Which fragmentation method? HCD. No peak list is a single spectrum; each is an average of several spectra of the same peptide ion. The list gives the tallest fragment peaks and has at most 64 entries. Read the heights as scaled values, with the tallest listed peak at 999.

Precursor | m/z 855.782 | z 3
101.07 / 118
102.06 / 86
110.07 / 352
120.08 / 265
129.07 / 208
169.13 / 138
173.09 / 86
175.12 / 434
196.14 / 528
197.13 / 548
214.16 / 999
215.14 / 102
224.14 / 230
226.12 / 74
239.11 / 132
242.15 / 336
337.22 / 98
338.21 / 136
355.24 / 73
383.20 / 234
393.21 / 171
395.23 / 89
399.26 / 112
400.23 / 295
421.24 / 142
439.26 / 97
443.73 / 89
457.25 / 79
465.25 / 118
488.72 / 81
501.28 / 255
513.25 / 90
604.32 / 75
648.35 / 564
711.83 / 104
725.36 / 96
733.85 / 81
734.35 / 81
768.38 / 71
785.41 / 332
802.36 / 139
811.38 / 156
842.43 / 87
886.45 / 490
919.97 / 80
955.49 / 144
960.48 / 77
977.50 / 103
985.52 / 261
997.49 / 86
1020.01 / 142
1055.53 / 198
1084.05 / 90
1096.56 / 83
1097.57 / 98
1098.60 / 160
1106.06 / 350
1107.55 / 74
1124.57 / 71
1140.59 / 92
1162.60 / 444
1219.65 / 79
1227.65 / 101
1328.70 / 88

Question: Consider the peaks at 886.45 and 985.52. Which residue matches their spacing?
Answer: The difference is 99.07, which corresponds to valine (V), residue mass 99.07.

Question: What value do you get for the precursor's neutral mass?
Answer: 2564.324 Da, obtained as 3 × (m/z − 1.00728).

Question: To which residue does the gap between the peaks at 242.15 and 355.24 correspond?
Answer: The observed gap, 113.09, agrees with the residue mass of leucine or isoleucine (L/I), 113.08.

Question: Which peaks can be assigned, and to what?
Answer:
101.07 a1
102.06 imm. E
110.07 imm. H
120.08 imm. F
173.09 int TA
175.12 y1
197.13 int LT-H2O
214.16 a2
215.14 int LT
224.14 b2-H2O
226.12 int PQ
239.11 int TH
242.15 b2
337.22 b3-H2O
338.21 b3-NH3
355.24 b3
383.20 y3-NH3
393.21 y6²⁺
399.26 int ILTA
400.23 y3
439.26 b4-NH3
443.73 y7²⁺
501.28 y4
648.35 y5
768.38 y6-NH3
785.41 y6
886.45 y7
919.97 y15²⁺
955.49 y16²⁺
977.50 b9
985.52 y8
1020.01 y17²⁺
1055.53 y18²⁺
1098.60 y9
1106.06 y19²⁺
1162.60 y20²⁺
1227.65 y10
1328.70 y11

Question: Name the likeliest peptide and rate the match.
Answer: QILTAEAVEFLTELVTHFTPQR with a sodium ion in place of a proton (+21.982 Da) (unlocalised)
Match confidence: 0.99

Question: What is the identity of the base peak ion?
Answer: At m/z 214.16: a2, corresponding to the first 2 residues (QI), charge 1+, minus CO.